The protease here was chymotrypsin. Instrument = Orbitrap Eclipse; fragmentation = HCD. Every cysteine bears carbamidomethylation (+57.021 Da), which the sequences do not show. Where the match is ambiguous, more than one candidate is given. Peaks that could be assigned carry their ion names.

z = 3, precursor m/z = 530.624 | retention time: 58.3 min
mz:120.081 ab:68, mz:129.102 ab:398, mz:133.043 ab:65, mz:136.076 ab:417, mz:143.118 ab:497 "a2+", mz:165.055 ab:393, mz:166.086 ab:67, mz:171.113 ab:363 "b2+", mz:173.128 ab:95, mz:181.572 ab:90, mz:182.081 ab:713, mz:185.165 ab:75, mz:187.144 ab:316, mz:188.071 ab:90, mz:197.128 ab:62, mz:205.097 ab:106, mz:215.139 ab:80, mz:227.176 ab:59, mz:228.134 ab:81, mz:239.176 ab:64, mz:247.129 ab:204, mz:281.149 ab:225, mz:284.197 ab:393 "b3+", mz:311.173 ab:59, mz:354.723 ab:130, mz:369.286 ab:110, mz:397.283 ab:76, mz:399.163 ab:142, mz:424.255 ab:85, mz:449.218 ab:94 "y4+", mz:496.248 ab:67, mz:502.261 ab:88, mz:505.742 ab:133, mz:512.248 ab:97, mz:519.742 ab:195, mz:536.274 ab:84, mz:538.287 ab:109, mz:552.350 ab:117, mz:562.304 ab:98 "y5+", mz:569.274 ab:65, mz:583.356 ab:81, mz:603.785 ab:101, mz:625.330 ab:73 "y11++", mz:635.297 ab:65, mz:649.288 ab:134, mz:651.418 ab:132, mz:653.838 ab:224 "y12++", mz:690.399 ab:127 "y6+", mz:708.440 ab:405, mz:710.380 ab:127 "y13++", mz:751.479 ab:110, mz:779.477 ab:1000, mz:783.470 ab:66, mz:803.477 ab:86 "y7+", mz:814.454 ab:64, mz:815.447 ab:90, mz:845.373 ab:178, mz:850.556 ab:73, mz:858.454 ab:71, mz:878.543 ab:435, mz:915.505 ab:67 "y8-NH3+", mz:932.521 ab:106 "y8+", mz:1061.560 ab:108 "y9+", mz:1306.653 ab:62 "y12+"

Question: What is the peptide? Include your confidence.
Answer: AVIGSTEELKIGNKM (prob. 0.99)

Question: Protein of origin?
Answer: Septin-6 (SEPTIN6, Q14141), residues 236 to 250.

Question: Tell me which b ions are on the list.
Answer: b2 and b3.

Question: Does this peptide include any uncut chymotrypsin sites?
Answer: The number of missed sites is 1: after L9.